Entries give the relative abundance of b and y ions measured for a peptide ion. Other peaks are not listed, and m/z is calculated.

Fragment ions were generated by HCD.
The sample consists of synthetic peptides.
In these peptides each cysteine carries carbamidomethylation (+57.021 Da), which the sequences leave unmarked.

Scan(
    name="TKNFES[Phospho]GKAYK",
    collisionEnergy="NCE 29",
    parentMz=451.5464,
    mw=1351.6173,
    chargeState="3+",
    peak_mz=[147.113, 230.150, 310.176, 344.193, 381.213, 562.245, 566.330],
    ab=[999, 729, 310, 240, 509, 150, 160],
    assignment=["y1", "b2", "y2", "b3", "y3", "y9(2+)", "y5"]
)

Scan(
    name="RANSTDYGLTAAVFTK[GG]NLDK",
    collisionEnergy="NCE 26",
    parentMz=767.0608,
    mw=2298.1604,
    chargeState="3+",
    peak_mz=[147.113, 262.140, 375.224, 404.683, 416.730, 433.194, 489.267, 489.736, 490.264, 539.798, 540.259, 575.317, 575.778, 610.835, 611.297, 645.295, 660.831, 661.359, 731.405, 734.365, 808.358, 832.452, 865.380, 978.464, 979.521, 1019.521, 1077.035, 1078.589, 1149.626, 1220.663, 1221.586, 1320.654, 1321.711],
    ab=[60, 110, 30, 30, 30, 120, 100, 130, 170, 80, 390, 60, 150, 60, 380, 150, 60, 80, 160, 40, 140, 340, 420, 420, 999, 40, 70, 480, 340, 250, 310, 120, 140],
    assignment=["y1", "y2", "y3", "b7(2+)", "y6(2+)", "b8(2+)", "y4", "b9(2+)", "y7(2+)", "y8(2+)", "b10(2+)", "y9(2+)", "b11(2+)", "y10(2+)", "b12(2+)", "b6", "b13(2+)", "y11(2+)", "y5", "b14(2+)", "b7", "y6", "b8", "b9", "y7", "b18(2+)", "b19(2+)", "y8", "y9", "y10", "b12", "b13", "y11"]
)

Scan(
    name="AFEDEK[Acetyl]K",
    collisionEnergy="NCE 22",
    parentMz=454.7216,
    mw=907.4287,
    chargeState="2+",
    peak_mz=[147.113, 219.113, 317.218, 345.669, 348.155, 419.203, 446.261, 463.182, 561.288, 690.330, 837.399],
    ab=[20, 400, 40, 20, 40, 230, 40, 10, 250, 999, 60],
    assignment=["y1", "b2", "y2", "y5(2+)", "b3", "y6(2+)", "y3", "b4", "y4", "y5", "y6"]
)

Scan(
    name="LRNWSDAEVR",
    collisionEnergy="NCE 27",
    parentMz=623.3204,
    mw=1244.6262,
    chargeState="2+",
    peak_mz=[175.119, 270.192, 274.187, 384.235, 474.267, 486.730, 488.728, 589.294, 676.326, 772.374, 843.411, 862.405, 972.453, 976.448, 1071.522],
    ab=[260, 70, 999, 20, 749, 20, 20, 20, 70, 799, 20, 60, 909, 210, 170],
    assignment=["y1", "b2", "y2", "b3", "y4", "b8(2+)", "y8(2+)", "y5", "y6", "b6", "b7", "y7", "b8", "y8", "b9"]
)

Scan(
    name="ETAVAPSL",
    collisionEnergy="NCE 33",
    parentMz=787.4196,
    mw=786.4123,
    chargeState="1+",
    peak_mz=[219.134, 231.098, 302.135, 316.187, 387.224, 401.203, 472.240],
    ab=[160, 60, 350, 999, 310, 240, 70],
    assignment=["y2", "b2", "b3", "y3", "y4", "b4", "b5"]
)

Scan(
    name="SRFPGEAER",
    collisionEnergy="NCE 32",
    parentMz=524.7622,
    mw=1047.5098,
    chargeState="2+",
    peak_mz=[175.119, 244.140, 304.162, 329.661, 337.666, 373.185, 375.199, 391.209, 403.196, 437.706, 481.246, 488.262, 504.241, 545.283, 561.263, 658.315, 674.326, 745.363, 805.384, 874.405],
    ab=[759, 320, 20, 210, 20, 30, 360, 170, 150, 10, 70, 10, 40, 60, 150, 999, 460, 260, 639, 480],
    assignment=["y1", "b2", "y2", "y6(2+)", "b6(2+)", "b7(2+)", "y3", "b3", "y7(2+)", "b8(2+)", "y8(2+)", "b4", "y4", "b5", "y5", "y6", "b6", "b7", "y7", "b8"]
)

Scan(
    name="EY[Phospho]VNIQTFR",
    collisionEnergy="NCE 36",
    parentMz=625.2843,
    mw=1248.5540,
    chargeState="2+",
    peak_mz=[175.119, 322.187, 373.080, 423.235, 472.148, 551.294, 586.191, 664.378, 778.421, 877.489, 1120.519],
    ab=[280, 210, 310, 529, 60, 879, 20, 539, 999, 589, 50],
    assignment=["y1", "y2", "b2", "y3", "b3", "y4", "b4", "y5", "y6", "y7", "y8"]
)

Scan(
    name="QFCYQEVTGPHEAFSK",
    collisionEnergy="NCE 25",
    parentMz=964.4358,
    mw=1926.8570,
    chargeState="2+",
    peak_mz=[147.113, 234.145, 276.134, 381.213, 436.165, 452.250, 599.228, 815.405, 826.872, 872.426, 973.474, 1072.542, 1201.585, 1329.643, 1492.707],
    ab=[68, 136, 159, 91, 159, 272, 114, 250, 522, 931, 999, 409, 500, 91, 114],
    assignment=["y1", "y2", "b2", "y3", "b3", "y4", "b4", "y7", "y14(2+)", "y8", "y9", "y10", "y11", "y12", "y13"]
)

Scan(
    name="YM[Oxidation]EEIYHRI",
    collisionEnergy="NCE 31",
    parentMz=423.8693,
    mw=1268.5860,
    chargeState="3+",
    peak_mz=[132.102, 213.135, 288.203, 294.666, 311.106, 351.208, 415.730, 425.262, 440.149, 480.251, 553.769, 569.191, 588.325, 701.409, 830.452, 959.495],
    ab=[20, 110, 230, 130, 120, 70, 50, 799, 80, 60, 90, 100, 999, 400, 260, 70],
    assignment=["y1", "y3(2+)", "y2", "y4(2+)", "b2", "y5(2+)", "y6(2+)", "y3", "b3", "y7(2+)", "y8(2+)", "b4", "y4", "y5", "y6", "y7"]
)

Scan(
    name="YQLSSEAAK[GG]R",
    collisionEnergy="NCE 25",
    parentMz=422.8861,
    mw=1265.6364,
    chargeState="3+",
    peak_mz=[175.119, 244.651, 280.169, 292.129, 344.690, 388.206, 405.213, 417.257, 431.723, 488.294, 492.245, 552.294, 559.331, 579.277, 688.374, 708.320, 775.406, 779.357, 850.394, 862.438],
    ab=[190, 100, 200, 789, 30, 170, 170, 440, 290, 919, 80, 90, 999, 60, 280, 140, 340, 40, 10, 300],
    assignment=["y1", "y3(2+)", "y4(2+)", "b2", "y5(2+)", "y6(2+)", "b3", "y2", "y7(2+)", "y3", "b4", "y9(2+)", "y4", "b5", "y5", "b6", "y6", "b7", "b8", "y7"]
)

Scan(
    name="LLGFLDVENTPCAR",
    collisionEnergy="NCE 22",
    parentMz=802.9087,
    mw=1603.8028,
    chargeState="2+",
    peak_mz=[175.119, 227.175, 284.197, 431.265, 503.239, 544.349, 604.287, 659.376, 661.314, 689.825, 718.330, 746.367, 758.445, 847.373, 887.487, 946.441, 1001.530, 1061.468, 1102.578, 1174.552, 1199.631, 1321.620, 1378.642],
    ab=[90, 200, 130, 440, 999, 190, 280, 240, 220, 380, 450, 190, 270, 969, 100, 390, 100, 949, 340, 569, 300, 70, 350],
    assignment=["y1", "b2", "b3", "b4", "y4", "b5", "y5", "b6", "y11(2+)", "y12(2+)", "y6", "y13(2+)", "b7", "y7", "b8", "y8", "b9", "y9", "b10", "y10", "b11", "y11", "y12"]
)

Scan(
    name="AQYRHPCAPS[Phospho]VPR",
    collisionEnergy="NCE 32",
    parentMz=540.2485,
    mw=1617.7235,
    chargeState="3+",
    peak_mz=[175.119, 200.103, 272.172, 318.149, 328.667, 371.240, 457.208, 482.210, 492.727, 519.267, 656.326, 984.447],
    ab=[140, 110, 150, 50, 90, 60, 220, 30, 140, 350, 999, 40],
    assignment=["y1", "b2", "y2", "y5(2+)", "b5(2+)", "y3", "b7(2+)", "y8(2+)", "b8(2+)", "b4", "b5", "b8"]
)

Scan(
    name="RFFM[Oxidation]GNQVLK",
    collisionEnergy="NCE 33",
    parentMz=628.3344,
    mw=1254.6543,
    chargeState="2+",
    peak_mz=[147.113, 260.197, 359.265, 385.176, 449.205, 451.245, 498.740, 598.281, 655.302, 769.345, 805.424, 897.404, 996.472, 1109.556],
    ab=[888, 740, 74, 444, 851, 185, 148, 296, 111, 444, 222, 999, 777, 222],
    assignment=["y1", "y2", "y3", "b6(2+)", "b7(2+)", "b3", "b8(2+)", "b4", "b5", "b6", "y7", "b7", "b8", "b9"]
)